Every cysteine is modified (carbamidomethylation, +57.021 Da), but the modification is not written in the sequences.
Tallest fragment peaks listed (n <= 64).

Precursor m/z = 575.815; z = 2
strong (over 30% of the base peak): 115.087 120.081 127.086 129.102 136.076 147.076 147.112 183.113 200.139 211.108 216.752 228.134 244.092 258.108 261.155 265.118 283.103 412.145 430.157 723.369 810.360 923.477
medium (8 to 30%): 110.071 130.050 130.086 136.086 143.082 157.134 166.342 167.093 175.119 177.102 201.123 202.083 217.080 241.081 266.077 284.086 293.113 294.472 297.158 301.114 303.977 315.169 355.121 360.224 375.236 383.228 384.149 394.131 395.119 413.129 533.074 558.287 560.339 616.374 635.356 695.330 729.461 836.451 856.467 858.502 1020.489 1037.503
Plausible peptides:
1. LNSLM(diox)SLVNK | 90%
Modified residues: dioxidation on M5; Chemical formula: C48H87N13O17S; Monoisotopic mass: 1149.6064 Da; Backbone bonds with an ion: 7 of 9; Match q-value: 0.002; Taxon: Homo sapiens
Fragment matches:
147.11,y1
261.16,y2
360.22,y3
560.34,y5
723.37,y6
836.45,y7
923.48,y8
228.13,b2
315.17,b3
129.10,y1-H2O
130.09,y1-NH3
1020.49,y9-NH3
211.11,b2-NH3
297.16,b3-H2O
200.14,a2

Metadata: Sample organism: Homo sapiens. Protease: trypsin. Acquisition: HCD on Q Exactive.